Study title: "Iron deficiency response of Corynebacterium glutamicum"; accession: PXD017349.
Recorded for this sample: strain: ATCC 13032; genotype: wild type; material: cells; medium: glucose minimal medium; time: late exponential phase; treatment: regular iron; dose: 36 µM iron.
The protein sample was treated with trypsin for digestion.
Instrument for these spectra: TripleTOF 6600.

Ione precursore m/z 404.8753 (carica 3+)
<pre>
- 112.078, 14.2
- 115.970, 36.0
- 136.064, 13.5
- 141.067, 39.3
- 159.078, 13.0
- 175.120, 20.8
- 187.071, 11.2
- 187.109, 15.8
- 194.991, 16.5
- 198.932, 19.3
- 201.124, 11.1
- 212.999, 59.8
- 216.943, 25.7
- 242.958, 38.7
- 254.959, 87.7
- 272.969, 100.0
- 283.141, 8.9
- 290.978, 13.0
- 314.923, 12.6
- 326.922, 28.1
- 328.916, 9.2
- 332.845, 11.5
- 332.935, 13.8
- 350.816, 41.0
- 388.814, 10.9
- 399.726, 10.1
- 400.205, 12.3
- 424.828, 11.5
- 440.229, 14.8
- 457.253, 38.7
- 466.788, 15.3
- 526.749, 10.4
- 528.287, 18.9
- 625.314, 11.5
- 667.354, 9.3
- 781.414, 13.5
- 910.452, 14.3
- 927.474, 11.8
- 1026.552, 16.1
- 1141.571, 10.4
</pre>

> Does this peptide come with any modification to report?
Nope.

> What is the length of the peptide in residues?
A total of 11 residues.

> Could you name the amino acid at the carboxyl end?
The residue is arginine (R).

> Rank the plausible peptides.
ADVENRAPGQR (99%)

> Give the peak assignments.
175.120 → y1+ +R
457.253 → y4+ +PGQ
528.287 → y5+ +A
399.726 → y7++ +NR
927.474 → y8+ +E
1026.552 → y9+ +V
1141.571 → y10+ +D
187.071 → b2+ +AD
910.452 → b9+
440.229 → y4-NH3+
667.354 → y6-NH3+
781.414 → y7-NH3+
159.078 → a2+
283.141 → internal PGQ